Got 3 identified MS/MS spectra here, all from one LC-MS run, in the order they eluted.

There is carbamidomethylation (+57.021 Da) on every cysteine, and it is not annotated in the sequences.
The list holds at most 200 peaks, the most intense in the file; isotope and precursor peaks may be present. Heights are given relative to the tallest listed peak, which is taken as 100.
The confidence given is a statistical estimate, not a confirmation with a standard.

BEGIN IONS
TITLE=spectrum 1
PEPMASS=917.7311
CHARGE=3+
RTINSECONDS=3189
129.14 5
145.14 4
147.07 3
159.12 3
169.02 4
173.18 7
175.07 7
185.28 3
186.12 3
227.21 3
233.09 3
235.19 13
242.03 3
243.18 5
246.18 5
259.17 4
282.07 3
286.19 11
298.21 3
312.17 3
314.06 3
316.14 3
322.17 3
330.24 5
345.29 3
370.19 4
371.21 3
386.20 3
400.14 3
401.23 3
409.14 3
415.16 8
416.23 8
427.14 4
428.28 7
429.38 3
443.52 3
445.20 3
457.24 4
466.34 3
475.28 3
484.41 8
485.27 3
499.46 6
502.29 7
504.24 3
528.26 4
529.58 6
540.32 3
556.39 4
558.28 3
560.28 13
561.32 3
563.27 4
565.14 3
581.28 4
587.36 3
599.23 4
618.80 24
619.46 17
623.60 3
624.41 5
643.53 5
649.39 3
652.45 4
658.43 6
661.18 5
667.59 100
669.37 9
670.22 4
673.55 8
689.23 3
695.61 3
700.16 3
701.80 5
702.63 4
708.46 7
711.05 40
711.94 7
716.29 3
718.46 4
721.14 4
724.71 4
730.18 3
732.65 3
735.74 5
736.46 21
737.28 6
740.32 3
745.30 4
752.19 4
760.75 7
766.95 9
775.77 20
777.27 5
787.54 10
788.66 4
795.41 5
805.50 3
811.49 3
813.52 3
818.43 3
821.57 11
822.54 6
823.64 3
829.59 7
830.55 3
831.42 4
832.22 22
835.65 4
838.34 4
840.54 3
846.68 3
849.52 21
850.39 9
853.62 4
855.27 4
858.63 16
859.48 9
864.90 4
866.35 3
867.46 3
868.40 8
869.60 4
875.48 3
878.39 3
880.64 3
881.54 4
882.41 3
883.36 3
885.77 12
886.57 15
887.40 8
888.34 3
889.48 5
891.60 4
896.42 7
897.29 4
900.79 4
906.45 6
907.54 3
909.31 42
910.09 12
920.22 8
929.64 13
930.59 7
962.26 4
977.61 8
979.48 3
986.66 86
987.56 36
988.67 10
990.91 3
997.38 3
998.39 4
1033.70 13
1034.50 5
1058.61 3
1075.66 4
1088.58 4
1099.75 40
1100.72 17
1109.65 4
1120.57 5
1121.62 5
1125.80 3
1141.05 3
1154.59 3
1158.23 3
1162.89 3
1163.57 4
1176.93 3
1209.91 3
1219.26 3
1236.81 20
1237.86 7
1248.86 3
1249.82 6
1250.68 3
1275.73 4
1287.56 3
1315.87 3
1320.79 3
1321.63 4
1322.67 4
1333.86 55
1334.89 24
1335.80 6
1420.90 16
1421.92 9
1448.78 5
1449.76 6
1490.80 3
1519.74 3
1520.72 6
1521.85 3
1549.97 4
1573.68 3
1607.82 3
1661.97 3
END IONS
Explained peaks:
886.57	y8
1033.70	y9 +F
1120.57	y10 +S
1320.79	y12 +AE
1448.78	y14 +GA
1519.74	y15 +A
445.20	b4
502.29	b5 +G
669.37	b7-H2O
560.28	y4 or y17^3
670.22	b7-H2O 13C
887.40	y8 13C
Hits:
1) EGEEGNAAASSASAAGAAESFGPGDHFEK | 90%
Bond coverage: 8 of 28; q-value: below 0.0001; Precursor neutral mass: 2750.171 Da

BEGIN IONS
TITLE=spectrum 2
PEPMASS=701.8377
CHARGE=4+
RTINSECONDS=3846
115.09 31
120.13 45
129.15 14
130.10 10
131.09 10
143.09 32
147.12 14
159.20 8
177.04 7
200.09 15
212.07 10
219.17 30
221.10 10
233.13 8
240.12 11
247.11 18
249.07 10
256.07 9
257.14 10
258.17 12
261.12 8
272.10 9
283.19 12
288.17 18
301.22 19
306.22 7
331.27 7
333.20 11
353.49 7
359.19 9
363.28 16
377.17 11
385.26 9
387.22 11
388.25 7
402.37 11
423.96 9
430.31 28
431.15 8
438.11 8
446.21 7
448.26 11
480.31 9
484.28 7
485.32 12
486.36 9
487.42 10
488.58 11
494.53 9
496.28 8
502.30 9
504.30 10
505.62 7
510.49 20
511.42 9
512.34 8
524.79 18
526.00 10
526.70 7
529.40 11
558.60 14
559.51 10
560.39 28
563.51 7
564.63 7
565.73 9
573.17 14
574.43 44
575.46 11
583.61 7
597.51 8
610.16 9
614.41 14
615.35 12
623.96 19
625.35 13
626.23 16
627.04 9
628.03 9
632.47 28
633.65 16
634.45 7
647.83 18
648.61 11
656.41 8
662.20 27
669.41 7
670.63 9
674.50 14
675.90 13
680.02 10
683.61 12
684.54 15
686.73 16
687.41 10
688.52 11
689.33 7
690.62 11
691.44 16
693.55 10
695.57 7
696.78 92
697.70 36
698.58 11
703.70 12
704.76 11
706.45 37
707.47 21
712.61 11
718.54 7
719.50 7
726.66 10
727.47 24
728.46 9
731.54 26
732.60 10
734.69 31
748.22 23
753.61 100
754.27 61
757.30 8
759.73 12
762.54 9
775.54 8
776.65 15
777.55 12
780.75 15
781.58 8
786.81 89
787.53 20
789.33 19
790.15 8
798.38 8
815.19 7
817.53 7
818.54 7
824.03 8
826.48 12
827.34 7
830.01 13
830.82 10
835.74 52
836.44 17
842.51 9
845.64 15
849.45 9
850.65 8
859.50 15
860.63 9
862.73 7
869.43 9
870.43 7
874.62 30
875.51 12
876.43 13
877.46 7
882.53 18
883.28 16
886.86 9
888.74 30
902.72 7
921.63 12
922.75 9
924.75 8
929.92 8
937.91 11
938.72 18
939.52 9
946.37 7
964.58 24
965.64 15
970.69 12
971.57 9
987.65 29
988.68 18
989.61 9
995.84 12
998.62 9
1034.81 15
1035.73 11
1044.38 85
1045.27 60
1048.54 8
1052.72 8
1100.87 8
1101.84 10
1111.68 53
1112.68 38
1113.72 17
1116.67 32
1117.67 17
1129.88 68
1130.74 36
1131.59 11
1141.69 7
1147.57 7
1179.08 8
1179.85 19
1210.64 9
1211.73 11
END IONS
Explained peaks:
363.28	y3 +SEK
706.45	y6 +PVF
964.58	y8 +EE
1111.68	y9 +F
1210.64	y10 +V
902.72	y16^2
995.84	y18^2 +DA
1044.38	y19^2 +P
734.69	y20^3 +N
1129.88	y21^2 +G
753.61	y21^3
786.81	y22^3 +V
143.09	b2 +AA
301.22	b4 +GT
448.26	b5 +F
718.54	b8 +VGN
1116.67	b12
688.52	y6-H2O
817.53	y7-H2O
818.54	y7-NH3
430.31	b5-H2O
529.40	b6-H2O
656.41	b14-H2O^2
115.09	a2
835.74	y23^3 or y7
120.13	immonium F
431.15	b5-H2O 13C
707.47	y6 13C
965.64	y8 13C
1112.68	y9 13C
1117.67	b12 13C
Hits:
1) AAGTFVGNPDADRGAGHVFEEPVFSEK | 99%
Bond coverage: 14 of 26; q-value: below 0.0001; Precursor neutral mass: 2803.322 Da

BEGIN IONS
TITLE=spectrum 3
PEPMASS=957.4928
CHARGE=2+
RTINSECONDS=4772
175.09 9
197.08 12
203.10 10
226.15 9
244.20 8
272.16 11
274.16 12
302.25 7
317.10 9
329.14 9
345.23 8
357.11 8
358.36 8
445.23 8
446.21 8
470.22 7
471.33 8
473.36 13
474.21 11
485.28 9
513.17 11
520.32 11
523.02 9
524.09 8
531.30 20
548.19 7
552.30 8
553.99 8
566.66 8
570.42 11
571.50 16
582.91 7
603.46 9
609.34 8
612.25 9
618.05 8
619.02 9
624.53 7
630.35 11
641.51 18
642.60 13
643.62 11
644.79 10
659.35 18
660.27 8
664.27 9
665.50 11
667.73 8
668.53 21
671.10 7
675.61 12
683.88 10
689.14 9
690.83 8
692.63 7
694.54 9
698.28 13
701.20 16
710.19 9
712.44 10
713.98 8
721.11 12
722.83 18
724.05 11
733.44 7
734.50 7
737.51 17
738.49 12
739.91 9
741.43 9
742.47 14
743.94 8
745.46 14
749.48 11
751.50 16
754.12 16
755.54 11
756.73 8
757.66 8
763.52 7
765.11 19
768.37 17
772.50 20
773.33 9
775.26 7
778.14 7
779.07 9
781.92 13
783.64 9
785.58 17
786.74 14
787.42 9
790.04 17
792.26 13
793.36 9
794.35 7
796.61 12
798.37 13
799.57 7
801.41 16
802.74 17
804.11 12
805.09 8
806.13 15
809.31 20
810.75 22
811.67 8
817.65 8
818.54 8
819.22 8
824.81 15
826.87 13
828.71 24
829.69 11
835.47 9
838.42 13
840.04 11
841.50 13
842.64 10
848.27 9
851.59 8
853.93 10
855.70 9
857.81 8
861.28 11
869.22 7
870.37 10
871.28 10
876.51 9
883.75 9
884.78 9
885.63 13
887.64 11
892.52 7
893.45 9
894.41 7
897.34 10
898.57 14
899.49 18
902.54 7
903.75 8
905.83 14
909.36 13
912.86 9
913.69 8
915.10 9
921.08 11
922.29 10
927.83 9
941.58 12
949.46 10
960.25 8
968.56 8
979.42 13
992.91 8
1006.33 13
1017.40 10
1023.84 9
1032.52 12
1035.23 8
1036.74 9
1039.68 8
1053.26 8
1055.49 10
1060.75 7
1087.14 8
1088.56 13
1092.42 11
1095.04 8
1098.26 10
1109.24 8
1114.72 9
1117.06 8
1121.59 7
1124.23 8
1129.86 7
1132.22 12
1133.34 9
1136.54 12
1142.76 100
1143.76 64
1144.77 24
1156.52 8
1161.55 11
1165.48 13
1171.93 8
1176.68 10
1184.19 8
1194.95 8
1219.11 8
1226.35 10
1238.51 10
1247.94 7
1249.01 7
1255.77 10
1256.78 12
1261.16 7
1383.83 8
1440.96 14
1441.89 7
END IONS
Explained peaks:
570.42	y5
785.58	y7 +QS
898.57	y8 +L
1142.76	y10 +PF
1255.77	y11 +L
1383.83	y12 +Q
692.63	y12^2
1440.96	y13 +G
203.10	b2 +SD
274.16	b3 +A
345.23	b4 +A
531.30	b6 +EG
659.35	b7 +Q
772.50	b8 +L
851.59	b9-H2O
446.21	a5
175.09	a2 or y1
660.27	b7 13C
773.33	b8 13C
1143.76	y10 13C
Hits:
1) SDAAEGQLPFLQSNALPR | 99%
Bond coverage: 10 of 17; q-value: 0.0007; Precursor neutral mass: 1912.971 Da

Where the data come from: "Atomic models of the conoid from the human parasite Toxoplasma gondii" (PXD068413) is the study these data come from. The biological source of the sample is Toxoplasma gondii. The sample was digested using trypsin. The peptides were measured on Orbitrap Eclipse. Fragments were measured at unit resolution, so match them within 0.5 m/z.